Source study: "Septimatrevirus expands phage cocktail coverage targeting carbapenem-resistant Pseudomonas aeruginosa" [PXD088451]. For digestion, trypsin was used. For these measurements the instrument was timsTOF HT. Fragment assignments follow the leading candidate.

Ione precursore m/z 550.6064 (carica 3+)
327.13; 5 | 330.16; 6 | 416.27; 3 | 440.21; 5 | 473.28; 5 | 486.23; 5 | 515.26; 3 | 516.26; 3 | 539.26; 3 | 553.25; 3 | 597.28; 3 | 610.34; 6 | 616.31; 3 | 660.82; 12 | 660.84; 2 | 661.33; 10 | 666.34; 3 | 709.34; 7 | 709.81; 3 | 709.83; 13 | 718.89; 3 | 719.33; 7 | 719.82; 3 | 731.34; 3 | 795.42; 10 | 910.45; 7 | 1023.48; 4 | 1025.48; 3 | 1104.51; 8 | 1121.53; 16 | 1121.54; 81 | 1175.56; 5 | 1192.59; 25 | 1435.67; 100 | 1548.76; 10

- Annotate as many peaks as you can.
  y3 = 416.27 | y4 = 473.28 | y5 = 610.34 | y7 = 795.42 | y8 = 910.45 | y10 = 1121.54 | y11 = 1192.59 | y13++ = 660.82 | y14 = 1435.67 | y15 = 1548.76 | b3 = 330.16 | y10-NH3 = 1104.51 | y11-NH3 = 1175.56 | y14-H2O++ = 709.34 | y14-NH3++ = 709.83 | b5-H2O = 440.21 | internal PND = 327.13

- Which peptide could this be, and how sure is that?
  {"TIN(+0.98)GAAPNDANHGQLR": "98%"}